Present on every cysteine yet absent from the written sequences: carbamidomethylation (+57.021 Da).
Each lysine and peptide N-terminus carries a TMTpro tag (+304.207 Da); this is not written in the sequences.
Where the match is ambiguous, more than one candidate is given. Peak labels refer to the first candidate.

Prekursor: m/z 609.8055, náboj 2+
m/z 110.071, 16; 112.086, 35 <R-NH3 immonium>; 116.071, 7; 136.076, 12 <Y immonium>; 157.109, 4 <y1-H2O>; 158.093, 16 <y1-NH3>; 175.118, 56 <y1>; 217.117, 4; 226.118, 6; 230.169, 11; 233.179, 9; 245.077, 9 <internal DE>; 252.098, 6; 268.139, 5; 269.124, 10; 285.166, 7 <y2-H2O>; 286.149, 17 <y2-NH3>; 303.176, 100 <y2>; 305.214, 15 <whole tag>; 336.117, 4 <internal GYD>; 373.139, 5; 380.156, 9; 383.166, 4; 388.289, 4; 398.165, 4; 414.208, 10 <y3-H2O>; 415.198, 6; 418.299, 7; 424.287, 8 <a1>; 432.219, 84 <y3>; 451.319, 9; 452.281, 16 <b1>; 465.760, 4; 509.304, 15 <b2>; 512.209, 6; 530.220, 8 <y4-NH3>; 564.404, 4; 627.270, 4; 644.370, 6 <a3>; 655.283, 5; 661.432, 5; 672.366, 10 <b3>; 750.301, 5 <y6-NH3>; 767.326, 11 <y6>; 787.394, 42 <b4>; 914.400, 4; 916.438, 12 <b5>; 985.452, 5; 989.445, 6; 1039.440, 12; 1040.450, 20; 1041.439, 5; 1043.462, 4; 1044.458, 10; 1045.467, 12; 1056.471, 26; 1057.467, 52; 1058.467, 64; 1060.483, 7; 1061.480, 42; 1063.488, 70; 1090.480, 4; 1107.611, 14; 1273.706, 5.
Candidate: FGYDEQR, 99%
PTMs: only the fixed ones
Chemical formula: C48[13C]7H80N12[15N]2O17
Calculated monoisotopic mass: 1217.6001 Da
Mass error: -3.0 ppm
Share of listed intensity explained: 49%
Cleavages seen: 6 of 6
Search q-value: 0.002
From protein: Ubiquitin-like-conjugating enzyme ATG3 (ATG3, Q9NT62)
Organism: Homo sapiens
Observed mass: 1217.596 Da
Stretches of unproven order: none

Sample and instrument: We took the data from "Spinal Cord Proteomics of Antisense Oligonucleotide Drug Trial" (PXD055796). The sample was sourced from Homo sapiens. Experimental condition: run type: fraction series; material: spinal cord tissue; extract: high-pH reversed-phase peptide fraction; fraction: 57. Proteolytic enzyme: trypsin. Precursors were fragmented using HCD; instrument: Orbitrap Astral.